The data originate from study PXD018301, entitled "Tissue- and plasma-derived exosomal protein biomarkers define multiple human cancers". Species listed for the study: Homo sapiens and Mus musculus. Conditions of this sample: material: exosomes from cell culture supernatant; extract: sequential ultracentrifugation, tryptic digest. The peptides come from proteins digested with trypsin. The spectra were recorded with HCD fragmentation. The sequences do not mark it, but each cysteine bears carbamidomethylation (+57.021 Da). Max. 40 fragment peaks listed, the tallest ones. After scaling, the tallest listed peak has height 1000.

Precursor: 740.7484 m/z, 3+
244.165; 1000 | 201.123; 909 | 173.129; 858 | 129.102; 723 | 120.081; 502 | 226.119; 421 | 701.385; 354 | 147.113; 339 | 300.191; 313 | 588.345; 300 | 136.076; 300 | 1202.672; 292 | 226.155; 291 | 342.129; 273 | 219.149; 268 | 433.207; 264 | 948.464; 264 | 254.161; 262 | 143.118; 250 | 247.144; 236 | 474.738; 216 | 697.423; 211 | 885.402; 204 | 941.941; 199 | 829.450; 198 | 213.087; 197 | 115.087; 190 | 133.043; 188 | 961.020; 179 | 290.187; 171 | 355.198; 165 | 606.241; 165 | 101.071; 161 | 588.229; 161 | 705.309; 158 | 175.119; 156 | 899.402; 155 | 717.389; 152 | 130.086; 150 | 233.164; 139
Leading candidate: SLVFVQTDKPIYKPEQTVK, 0.90
Mods: none
Chemical formula: C103H166N24O30
Calculated mass: 2219.2202 Da
Share of listed intensity explained: 46%
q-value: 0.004
Protein's organism: Bos taurus
Cleavage: one end was not made by the enzyme
Order taken from the database: S1-L2, F4-K9, P10-K13, P14-V18
Assignments:
244.165; 1000 = unknown | 201.123; 909 = b2 | 173.129; 858 = a2 | 129.102; 723 = y1-H2O | 120.081; 502 = imm. F | 226.119; 421 = unknown | 701.385; 354 = y6 | 147.113; 339 = y1 | 300.191; 313 = b3 | 588.345; 300 = unknown | 136.076; 300 = imm. Y | 1202.672; 292 = y10 | 226.155; 291 = unknown | 342.129; 273 = unknown | 219.149; 268 = unknown | 433.207; 264 = unknown | 948.464; 264 = unknown | 254.161; 262 = unknown | 143.118; 250 = unknown | 247.144; 236 = unknown | 474.738; 216 = unknown | 697.423; 211 = unknown | 885.402; 204 = unknown | 941.941; 199 = unknown | 829.450; 198 = y14-NH3²⁺ | 213.087; 197 = unknown | 115.087; 190 = unknown | 133.043; 188 = unknown | 961.020; 179 = y16²⁺ | 290.187; 171 = unknown | 355.198; 165 = internal KPE | 606.241; 165 = unknown | 101.071; 161 = imm. Q | 588.229; 161 = unknown | 705.309; 158 = unknown | 175.119; 156 = unknown | 899.402; 155 = unknown | 717.389; 152 = unknown | 130.086; 150 = y1-NH3 | 233.164; 139 = unknown